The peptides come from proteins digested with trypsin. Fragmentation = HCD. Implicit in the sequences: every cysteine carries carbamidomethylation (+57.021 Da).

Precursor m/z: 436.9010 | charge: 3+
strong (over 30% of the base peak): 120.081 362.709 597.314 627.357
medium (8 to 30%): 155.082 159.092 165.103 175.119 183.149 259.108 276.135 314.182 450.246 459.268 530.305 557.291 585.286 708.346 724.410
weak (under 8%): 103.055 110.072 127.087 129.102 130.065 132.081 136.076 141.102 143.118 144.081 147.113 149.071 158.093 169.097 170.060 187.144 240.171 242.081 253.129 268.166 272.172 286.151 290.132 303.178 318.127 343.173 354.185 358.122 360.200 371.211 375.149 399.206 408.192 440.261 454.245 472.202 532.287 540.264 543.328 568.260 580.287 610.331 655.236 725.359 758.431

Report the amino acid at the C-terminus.
R (arginine).

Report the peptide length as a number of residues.
12 residues in total.

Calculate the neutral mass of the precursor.
1307.681 Da, where the mass equals 3 times (m/z − 1.00728).

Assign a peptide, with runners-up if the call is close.
WMGPIPPAVNAR, confident, 99%

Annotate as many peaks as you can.
175.119 y1, 360.200 y3, 459.268 y4, 530.305 y5, 627.357 y6, 314.182 y6(2+), 724.410 y7, 362.709 y7(2+), 318.127 b2, 375.149 b3, 472.202 b4, 585.286 b5, 158.093 y1-NH3, 343.173 y3-NH3, 610.331 y6-NH3, 290.132 a2, 557.291 a5, 268.166 GPI internal, 399.206 MGPI internal, 159.092 immonium W

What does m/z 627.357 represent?
The m/z 627.357 peak is y6, meaning the last 6 residues (PAVNAR), charge 1+.

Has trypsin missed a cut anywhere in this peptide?
There are none.

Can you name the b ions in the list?
b2, b3, b4 and b5.